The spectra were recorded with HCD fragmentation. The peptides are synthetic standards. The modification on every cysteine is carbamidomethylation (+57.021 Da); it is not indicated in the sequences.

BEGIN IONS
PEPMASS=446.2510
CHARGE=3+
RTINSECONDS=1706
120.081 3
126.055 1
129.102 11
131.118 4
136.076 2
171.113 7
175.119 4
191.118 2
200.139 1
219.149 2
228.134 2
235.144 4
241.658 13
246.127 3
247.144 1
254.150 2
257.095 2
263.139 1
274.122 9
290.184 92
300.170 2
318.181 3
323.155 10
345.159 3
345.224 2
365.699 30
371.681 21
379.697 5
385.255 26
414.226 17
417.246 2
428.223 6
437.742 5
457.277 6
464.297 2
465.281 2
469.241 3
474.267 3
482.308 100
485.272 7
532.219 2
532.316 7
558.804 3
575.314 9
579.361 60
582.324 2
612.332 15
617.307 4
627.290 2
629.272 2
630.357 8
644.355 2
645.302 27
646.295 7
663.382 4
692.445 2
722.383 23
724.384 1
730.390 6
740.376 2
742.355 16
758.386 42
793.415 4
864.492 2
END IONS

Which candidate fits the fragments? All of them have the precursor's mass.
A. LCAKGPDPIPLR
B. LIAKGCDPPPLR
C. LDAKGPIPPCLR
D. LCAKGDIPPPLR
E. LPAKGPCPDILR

Option D. b and y ions that find a matching peak: 9 for A, 10 for B, 4 for C, 17 for D and 3 for E.

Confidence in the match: confident, 99%
Annotated peaks:
y4+ 482.308
y5++ 290.184
y5+ 579.361
b7+ 758.386
b6+ 645.302
y3+ 385.255
y11++ 612.332
y4++ 241.658
b6++ 323.155
b2+ 274.122
y10++ 532.316
b8++ 428.223
a7+ 730.390
b7++ 379.697
a6+ 617.307
y1+ 175.119
a2+ 246.127
b3+ 345.159
b6-H2O+ 627.290
y8+ 864.492
b7-H2O+ 740.376
y6+ 692.445
y4-H2O+ 464.297
y4-NH3+ 465.281
AK internal 200.139